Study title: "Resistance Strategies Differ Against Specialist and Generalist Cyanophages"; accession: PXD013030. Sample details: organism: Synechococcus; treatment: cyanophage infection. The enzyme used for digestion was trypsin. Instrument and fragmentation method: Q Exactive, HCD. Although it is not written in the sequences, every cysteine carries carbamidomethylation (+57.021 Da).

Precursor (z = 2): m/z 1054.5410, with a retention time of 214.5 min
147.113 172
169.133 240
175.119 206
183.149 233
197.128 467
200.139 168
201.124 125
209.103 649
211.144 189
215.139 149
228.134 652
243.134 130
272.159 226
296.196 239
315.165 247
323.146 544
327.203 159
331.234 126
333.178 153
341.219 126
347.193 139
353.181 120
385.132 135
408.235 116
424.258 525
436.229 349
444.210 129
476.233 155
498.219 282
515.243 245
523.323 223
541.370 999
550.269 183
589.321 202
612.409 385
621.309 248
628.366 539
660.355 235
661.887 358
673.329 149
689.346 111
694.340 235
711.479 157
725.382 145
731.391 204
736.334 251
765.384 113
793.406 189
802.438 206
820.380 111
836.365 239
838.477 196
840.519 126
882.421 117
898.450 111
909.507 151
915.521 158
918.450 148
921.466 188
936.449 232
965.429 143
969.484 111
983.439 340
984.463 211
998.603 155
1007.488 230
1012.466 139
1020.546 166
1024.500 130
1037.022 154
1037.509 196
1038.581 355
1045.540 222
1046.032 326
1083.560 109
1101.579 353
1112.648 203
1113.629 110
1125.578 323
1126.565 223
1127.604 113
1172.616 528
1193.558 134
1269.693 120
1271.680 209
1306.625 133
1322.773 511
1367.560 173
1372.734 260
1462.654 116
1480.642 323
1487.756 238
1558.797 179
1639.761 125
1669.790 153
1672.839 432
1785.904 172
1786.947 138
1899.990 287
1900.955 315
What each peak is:
* 147.11 = y1
* 347.19 = y3
* 476.23 = y4
* 589.32 = y5
* 660.36 = y6
* 731.39 = y7
* 802.44 = y8
* 915.52 = y9
* 1101.58 = y11
* 1172.62 = y12
* 1271.68 = y13
* 1372.73 = y14
* 1487.76 = y15
* 1558.80 = y16
* 1672.84 = y17
* 1785.90 = y18
* 1899.99 = y19
* 209.10 = b2
* 323.15 = b3
* 436.23 = b4
* 550.27 = b5
* 621.31 = b6
* 736.33 = b7
* 936.45 = b9
* 1007.49 = b10
* 1193.56 = b12
* 1306.63 = b13
* 689.35 = b14++
* 1083.56 = y11-H2O
* 918.45 = b9-H2O
* 408.24 = a4
* 1045.54 = precursor-H2O++
* 1046.03 = precursor-NH3++
* 228.13 = VAG internal
* 272.16 = TVA internal
* 327.20 = LAAA internal
Proposed peptides:
- AHNINADTVAGELAAALEAEK - 90%
Modified residues: none | Theoretical neutral mass: 2107.0546 Da | Intensity explained: 40% | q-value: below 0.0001 | Precursor neutral mass: 2107.067 Da | Order not shown by the fragments: A1-H2, G11-E12, A19-E20